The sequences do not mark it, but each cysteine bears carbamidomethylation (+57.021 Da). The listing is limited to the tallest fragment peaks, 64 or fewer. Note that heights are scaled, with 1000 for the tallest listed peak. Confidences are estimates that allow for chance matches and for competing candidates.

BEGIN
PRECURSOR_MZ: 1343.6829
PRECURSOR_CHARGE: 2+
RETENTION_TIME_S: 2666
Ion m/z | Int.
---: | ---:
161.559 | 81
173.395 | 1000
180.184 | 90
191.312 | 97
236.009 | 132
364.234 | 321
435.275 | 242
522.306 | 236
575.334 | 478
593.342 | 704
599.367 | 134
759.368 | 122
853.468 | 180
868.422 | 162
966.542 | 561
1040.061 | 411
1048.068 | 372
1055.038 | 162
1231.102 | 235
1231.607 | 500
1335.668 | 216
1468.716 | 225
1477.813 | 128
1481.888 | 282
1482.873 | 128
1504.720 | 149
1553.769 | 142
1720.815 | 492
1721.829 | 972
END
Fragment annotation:
y15 1720.815
b3 +IIH 364.234
b4 +A 435.275
b5 +S 522.306
b6 +A 593.342
b8 +PY 853.468
b9 +L 966.542
b6-H2O 575.334
y15 iso1 1721.829
Matches: {"IIHASAPYLPAAFVEENFAFYSTK": 0.90}
Modified residues: none
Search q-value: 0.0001
Source protein: Neutral endopeptidase (pepO, A0A0D8FS07)
Location: 288-311
Taxon: Ferrimicrobium acidiphilum
Precursor neutral mass: 2685.351 Da
Order not fixed by the main ion series: I1-H3, P7-Y8, P10-K24

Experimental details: Species sampled: Ferrimicrobium acidiphilum DSM 19497. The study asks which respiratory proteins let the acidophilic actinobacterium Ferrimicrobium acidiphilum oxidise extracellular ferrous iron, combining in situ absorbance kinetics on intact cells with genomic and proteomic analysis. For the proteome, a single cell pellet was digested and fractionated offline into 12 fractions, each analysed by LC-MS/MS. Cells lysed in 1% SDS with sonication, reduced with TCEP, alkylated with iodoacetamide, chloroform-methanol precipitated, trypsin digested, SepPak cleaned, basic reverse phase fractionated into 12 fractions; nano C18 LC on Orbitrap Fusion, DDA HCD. Conditions of this sample: run type: fraction series; strain: DSM 19497; material: cells; fraction: basic reverse phase fraction 05. Protein digestion was performed with trypsin. MS2 spectra: HCD, acquired on Orbitrap Fusion.